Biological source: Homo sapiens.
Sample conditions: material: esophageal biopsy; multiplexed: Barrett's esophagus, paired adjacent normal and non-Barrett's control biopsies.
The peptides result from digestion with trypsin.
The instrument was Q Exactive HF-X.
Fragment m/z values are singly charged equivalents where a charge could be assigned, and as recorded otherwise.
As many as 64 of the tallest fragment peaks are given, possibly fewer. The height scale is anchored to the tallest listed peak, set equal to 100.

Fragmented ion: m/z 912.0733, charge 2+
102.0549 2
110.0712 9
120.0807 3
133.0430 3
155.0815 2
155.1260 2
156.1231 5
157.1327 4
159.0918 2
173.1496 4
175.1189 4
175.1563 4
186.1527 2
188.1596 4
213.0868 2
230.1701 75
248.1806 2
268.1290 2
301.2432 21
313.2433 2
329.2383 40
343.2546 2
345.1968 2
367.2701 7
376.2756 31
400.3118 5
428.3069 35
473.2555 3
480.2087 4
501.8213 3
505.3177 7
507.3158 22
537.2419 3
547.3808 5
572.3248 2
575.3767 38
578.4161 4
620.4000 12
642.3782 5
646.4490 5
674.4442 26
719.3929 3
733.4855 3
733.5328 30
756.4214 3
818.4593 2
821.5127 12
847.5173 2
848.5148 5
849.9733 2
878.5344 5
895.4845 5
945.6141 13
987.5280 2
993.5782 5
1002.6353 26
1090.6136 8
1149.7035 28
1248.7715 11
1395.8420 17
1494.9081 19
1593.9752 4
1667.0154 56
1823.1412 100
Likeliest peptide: (+229.16)-VVFVFGPDK(+229.16)K(+229.16) - 0.99
Mods: a TMT 6/10/11-plex tag on the N-terminus, a TMT 6/10/11-plex tag on K9 and a TMT 6/10/11-plex tag on K10; Calculated mass: 1822.1325 Da; Error: -0.3 ppm; Source protein: Peroxiredoxin-6 (PRDX6, P30041); Residues: 133-142; Residues whose order the peaks leave open: P7-D8
Ion assignments:
- F immonium, 120.0807
- internal-GP, 155.0815
- internal-PD, 213.0868
- tag ion, 230.1701
- a1, 301.2432
- b1, 329.2383
- y1, 376.2756
- a2, 400.3118
- b2, 428.3069
- y5 2+, 501.8213
- a3, 547.3808
- b3, 575.3767
- a4, 646.4490
- b4, 674.4442
- y2, 733.5328
- b5, 821.5127
- b6, 878.5344
- y4, 945.6141
- y5, 1002.6353
- b8, 1090.6136
- y6, 1149.7035
- y7, 1248.7715
- y8, 1395.8420
- y9, 1494.9081
- prec, 1823.1412